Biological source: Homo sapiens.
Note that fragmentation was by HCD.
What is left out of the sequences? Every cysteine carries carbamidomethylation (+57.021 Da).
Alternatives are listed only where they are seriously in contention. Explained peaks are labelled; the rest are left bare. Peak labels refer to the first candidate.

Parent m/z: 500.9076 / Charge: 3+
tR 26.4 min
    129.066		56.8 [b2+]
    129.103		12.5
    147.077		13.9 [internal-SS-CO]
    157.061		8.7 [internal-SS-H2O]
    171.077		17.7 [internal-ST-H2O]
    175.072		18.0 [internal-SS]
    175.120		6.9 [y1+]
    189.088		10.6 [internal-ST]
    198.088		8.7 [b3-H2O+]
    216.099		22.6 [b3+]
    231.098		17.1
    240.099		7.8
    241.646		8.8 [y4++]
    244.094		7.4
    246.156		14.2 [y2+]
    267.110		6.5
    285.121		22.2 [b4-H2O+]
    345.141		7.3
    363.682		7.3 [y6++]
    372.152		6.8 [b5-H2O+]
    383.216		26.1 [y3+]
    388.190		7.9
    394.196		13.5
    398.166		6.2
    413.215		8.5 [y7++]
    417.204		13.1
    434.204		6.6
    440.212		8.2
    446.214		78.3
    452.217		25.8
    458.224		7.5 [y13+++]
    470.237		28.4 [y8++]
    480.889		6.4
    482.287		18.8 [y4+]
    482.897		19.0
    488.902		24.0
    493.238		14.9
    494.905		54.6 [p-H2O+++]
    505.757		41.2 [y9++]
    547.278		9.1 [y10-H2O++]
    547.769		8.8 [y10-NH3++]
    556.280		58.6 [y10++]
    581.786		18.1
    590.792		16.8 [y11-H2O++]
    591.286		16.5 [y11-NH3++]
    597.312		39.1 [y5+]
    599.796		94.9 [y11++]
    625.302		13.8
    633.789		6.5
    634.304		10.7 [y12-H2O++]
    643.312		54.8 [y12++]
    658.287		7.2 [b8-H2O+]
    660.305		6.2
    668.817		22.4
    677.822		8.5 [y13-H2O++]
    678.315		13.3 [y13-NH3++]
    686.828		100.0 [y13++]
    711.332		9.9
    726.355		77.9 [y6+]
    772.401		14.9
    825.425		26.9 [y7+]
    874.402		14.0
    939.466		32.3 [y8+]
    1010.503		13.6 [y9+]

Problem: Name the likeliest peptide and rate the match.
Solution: GASSSTANVEDVHAR
P(correct): 99%